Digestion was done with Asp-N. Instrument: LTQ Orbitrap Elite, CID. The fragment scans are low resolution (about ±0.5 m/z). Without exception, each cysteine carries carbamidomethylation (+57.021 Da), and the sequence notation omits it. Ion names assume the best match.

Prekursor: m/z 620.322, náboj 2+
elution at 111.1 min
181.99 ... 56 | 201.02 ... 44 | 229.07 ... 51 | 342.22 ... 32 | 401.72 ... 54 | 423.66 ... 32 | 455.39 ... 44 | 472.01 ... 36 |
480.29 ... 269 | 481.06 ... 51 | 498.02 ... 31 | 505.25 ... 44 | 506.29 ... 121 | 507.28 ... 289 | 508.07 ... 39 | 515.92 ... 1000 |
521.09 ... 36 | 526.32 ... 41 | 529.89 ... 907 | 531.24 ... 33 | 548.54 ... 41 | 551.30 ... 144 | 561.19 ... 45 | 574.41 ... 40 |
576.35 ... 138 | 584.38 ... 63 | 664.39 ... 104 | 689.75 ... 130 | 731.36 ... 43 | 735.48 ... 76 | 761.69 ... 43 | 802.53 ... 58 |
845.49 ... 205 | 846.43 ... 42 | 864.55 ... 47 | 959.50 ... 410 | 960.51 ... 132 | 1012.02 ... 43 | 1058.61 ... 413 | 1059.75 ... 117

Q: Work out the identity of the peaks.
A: y(1) at 181.99, y(4) at 551.30, y(5) at 664.39, y(6) at 735.48, y(7) at 864.55, y(8)++ at 506.29, b(2) at 229.07, b(4) at 505.25, b(5) at 576.35, b(7) at 845.49, b(8) at 959.50, b(8)++ at 480.29, b(9) at 1058.61, b(9)++ at 529.89, a(2) at 201.02, b(8) isotope at 960.51, b(9) isotope at 1059.75

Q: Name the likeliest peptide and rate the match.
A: DIFEALRNVY
Reliability: 99%

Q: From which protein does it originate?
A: Amidophosphoribosyltransferase (ade4, P41390), residues 155 to 164.

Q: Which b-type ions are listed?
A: b2, b4, b5, b7, b8 and b9.